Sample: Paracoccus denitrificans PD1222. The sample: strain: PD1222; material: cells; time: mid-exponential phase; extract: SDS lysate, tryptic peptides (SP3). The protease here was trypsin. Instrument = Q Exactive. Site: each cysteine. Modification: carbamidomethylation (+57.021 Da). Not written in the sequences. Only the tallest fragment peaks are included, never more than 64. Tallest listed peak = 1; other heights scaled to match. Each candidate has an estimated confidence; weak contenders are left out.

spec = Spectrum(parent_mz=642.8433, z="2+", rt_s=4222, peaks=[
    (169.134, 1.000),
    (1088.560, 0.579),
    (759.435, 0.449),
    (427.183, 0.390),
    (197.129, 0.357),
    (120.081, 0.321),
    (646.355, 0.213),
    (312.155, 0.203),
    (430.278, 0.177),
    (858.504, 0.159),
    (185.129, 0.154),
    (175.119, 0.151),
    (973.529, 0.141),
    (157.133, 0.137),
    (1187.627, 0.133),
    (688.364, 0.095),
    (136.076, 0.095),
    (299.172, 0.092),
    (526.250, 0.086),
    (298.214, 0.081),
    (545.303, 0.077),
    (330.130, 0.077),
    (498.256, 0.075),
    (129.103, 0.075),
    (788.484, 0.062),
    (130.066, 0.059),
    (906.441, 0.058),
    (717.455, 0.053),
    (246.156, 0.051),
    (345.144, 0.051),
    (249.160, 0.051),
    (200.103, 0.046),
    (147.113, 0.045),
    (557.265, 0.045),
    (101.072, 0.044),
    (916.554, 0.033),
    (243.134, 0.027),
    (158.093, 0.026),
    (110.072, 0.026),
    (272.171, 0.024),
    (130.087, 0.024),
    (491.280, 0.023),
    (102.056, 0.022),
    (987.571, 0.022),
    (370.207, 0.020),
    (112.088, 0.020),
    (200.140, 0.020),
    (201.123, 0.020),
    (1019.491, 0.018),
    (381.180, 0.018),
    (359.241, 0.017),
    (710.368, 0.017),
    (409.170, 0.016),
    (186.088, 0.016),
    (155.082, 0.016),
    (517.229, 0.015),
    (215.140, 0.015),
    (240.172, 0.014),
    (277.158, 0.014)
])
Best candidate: PVDDVLTDAIAR (99%)
Formula: C55H93N15O20 | Intensity explained: 74% | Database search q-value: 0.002 | Taxon: Paracoccus denitrificans | Precursor neutral mass: 1283.672 Da | Order taken from the database: none
Fragment ions: 169.13 a2 | 1088.56 y10 | 759.44 y7 | 427.18 b4 | 197.13 b2 | 646.36 y6 | 312.16 b3 | 430.28 y4 | 858.50 y8 | 185.13 internal AI | 175.12 y1 | 973.53 y9 | 157.13 internal AI-CO | 1187.63 y11 | 526.25 b5 | 545.30 y5 | 330.13 internal VDD | 498.26 a5 | 246.16 y2 | 158.09 y1-NH3 | 112.09 immonium R-NH3 | 359.24 y3 | 409.17 b4-H2O | 215.14 internal LT